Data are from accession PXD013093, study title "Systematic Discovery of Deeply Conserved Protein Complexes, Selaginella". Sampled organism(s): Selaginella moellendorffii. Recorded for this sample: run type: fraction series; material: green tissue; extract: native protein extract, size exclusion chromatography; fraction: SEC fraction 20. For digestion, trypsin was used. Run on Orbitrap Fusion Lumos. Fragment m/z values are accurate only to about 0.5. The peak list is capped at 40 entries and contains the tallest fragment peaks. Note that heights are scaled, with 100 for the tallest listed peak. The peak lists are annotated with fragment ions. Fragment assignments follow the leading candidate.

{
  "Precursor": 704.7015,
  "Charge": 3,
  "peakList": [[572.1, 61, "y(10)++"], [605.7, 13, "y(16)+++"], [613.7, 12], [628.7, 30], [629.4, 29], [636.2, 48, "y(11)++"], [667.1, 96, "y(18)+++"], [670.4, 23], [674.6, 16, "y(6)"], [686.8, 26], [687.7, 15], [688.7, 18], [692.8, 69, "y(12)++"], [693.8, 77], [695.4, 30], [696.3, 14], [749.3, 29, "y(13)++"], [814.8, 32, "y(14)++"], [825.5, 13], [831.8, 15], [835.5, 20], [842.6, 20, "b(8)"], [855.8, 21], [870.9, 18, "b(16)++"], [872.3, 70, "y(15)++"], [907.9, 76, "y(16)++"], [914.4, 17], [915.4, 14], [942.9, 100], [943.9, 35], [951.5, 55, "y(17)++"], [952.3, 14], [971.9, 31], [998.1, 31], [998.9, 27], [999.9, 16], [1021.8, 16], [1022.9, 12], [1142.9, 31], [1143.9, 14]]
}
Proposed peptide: NPSADMLLKPEELDADLIK
Conf.: near certain, 99%
Also possible: none in contention
Mods: none
Formula: C92H154N22O32S
Mass error: +0.3 ppm
Bonds covered: 11 of 18
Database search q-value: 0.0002
Measured neutral mass: 2111.083 Da